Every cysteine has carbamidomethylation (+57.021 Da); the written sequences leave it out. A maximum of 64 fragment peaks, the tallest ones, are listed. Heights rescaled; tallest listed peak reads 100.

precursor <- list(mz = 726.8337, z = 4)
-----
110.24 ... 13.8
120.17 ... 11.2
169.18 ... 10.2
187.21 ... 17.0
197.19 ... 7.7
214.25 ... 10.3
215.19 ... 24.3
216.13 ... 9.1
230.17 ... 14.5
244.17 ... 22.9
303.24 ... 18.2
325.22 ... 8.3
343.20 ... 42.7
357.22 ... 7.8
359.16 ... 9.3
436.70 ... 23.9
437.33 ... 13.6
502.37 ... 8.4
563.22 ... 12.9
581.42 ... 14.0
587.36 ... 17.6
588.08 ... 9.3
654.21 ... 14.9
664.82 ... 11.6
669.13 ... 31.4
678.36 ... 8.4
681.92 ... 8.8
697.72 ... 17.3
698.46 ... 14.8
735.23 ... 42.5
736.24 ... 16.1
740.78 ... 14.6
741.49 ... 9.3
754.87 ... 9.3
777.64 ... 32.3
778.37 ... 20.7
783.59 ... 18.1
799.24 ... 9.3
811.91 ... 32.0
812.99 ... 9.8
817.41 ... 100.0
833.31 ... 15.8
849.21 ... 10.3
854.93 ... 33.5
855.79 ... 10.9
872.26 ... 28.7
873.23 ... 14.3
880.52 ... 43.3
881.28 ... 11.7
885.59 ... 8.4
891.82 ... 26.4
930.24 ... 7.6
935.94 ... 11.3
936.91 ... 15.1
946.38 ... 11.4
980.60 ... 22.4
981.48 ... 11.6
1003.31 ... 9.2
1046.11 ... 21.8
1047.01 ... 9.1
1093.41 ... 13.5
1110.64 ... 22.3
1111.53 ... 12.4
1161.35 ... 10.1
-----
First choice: VDQLTQEMSIHNFTVSAMHGDMEQR
Match probability: 99%
Monoisotopic mass: 2903.3000 Da; Matched intensity: 56%; Bonds covered: 19 of 24; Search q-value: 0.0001; Residues whose order the peaks leave open: F13-V15, S16-A17, M22-E23, Q24-R25
Ions assigned:
110.24,H immonium
120.17,F immonium
187.21,a2
197.19,b2-H2O
215.19,b2
303.24,y2
325.22,b3-H2O
343.20,b3
436.70,y7++
502.37,y8++
563.22,y4
581.42,y10++ or y15-H2O+++
654.21,y17+++
678.36,y5
735.23,y6
736.24,y6 M+1
754.87,y13++
783.59,y20+++
811.91,y14++
817.41,y21+++
854.93,y22+++
880.52,y15++
935.94,y24+++
936.91,y16++
980.60,y17++
1003.31,y8
1046.11,y18++
1110.64,y19++
1161.35,y10

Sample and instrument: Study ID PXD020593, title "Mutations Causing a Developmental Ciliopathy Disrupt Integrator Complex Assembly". Species in the dataset: Drosophila melanogaster and Homo sapiens. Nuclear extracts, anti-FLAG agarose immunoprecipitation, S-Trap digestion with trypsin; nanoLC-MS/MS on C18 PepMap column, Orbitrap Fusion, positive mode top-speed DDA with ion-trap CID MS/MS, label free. Conditions of this sample: strain: S2. The digestion used trypsin. The measurements were made on Orbitrap Fusion. Fragment tolerance: 0.5 m/z.